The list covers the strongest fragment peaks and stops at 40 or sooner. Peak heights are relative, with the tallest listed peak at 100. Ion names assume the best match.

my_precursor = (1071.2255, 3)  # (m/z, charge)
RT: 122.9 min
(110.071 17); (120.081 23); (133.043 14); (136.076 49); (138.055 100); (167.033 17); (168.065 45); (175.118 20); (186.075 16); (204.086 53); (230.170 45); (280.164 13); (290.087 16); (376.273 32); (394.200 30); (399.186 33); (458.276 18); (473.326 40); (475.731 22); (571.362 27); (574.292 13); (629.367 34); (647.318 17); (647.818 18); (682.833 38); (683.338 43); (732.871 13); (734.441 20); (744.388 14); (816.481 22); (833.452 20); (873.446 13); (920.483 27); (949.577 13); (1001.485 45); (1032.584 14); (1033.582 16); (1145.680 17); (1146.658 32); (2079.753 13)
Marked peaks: 175.118 = y1 +R, 629.367 = y6, 744.388 = y7 +D, 873.446 = y8 +E, 1001.485 = y10 +GA, 458.276 = b2 +[TMT6plex]-EV, 571.362 = b3 +I, 833.452 = b5 +FN[Deamidated], 920.483 = b6 +S, 1033.582 = b7 +L, 1146.658 = b8 +L, 399.186 = int. PSVD, 120.081 = imm. F, 133.043 = imm. C(cam), 230.170 = whole tag
Suggested sequence: [TMT6plex]-EVIFN[Deamidated]SLLC[Carbamidomethyl]PSVDFVFLGAEDGGQVLR [0.90]
Calculated monoisotopic mass: 3210.6474 Da
Precursor error: +2.3 ppm
Share of listed intensity explained: 36%
Organism: Bos taurus
Residues whose order the peaks leave open: E1-V2, F4-N5, C9-L17, G18-A19, G22-L26

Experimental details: The sample was prepared from Bos taurus. The sample: strain: Holstein; material: blood plasma. The digesting enzyme was trypsin. Measured on Q Exactive Plus.